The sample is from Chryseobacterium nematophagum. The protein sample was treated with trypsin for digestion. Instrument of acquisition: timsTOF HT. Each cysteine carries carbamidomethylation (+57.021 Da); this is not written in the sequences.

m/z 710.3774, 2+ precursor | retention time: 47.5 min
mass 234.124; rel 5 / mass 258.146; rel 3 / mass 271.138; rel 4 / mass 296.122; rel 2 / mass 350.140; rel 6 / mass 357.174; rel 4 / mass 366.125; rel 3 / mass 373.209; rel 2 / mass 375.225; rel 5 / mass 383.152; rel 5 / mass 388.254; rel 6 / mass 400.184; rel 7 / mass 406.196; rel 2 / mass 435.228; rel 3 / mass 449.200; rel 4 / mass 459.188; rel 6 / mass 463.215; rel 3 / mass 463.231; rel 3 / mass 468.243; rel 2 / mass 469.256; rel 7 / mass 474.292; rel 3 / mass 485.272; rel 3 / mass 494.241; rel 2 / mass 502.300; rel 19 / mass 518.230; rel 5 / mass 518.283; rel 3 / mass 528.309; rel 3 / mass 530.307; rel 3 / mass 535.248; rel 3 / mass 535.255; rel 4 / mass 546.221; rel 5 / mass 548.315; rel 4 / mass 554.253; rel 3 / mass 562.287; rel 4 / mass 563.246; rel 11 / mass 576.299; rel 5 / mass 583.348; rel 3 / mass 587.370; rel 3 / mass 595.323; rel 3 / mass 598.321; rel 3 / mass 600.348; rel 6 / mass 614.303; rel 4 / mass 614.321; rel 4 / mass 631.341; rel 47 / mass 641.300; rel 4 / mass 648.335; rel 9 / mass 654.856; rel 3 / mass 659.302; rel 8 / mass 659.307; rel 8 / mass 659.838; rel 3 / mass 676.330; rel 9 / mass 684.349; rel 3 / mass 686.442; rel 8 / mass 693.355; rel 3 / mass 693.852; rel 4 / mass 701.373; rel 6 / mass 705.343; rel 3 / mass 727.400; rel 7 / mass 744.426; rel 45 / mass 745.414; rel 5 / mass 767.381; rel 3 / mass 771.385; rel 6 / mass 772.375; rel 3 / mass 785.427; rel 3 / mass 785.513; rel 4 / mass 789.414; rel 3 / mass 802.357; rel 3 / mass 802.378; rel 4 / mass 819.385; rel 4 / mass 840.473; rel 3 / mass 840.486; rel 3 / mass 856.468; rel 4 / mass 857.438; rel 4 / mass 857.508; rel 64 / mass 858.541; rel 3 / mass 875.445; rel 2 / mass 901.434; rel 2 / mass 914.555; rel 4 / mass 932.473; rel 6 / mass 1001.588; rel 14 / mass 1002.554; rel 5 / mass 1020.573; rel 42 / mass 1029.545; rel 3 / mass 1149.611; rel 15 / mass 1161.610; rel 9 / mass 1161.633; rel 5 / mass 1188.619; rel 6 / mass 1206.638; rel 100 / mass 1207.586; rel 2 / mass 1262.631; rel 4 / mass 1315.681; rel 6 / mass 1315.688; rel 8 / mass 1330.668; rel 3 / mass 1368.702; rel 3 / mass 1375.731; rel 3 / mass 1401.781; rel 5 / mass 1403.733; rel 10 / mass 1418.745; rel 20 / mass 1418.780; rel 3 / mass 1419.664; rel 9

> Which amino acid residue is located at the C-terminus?
The residue is lysine (K).

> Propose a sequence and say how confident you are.
NVGEYLLENLQK
Estimated confidence: 99%
Alternatives: none close

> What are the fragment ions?
388.254 y3 +LQK, 502.300 y4 +N, 631.341 y5 +E, 744.426 y6 +L, 857.508 y7 +L, 1020.573 y8 +Y, 1149.611 y9 +E, 1206.638 y10 +G, 271.138 b3 +NVG, 400.184 b4 +E, 563.246 b5 +Y, 676.330 b6 +L, 789.414 b7 +L, 258.146 y2-NH3, 485.272 y4-NH3, 614.321 y5-NH3, 727.400 y6-NH3, 840.486 y7-NH3, 1002.554 y8-H2O, 1188.619 y10-H2O, 383.152 b4-NH3, 546.221 b5-NH3, 659.302 b6-NH3, 901.434 b8-NH3, 535.248 a5, 648.335 a6, 701.373 parent-H2O++, 406.196 int(EYL), 449.200 int(VGEY)

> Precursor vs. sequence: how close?
m/z (calc) = 710.3775; error = -0.2 ppm.

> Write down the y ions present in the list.
y3, y4, y5, y6, y7, y8, y9 and y10.

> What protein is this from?
L-lysine-epsilon aminotransferase (D1632_10560, A0A3M7LD68), residues 352 to 363.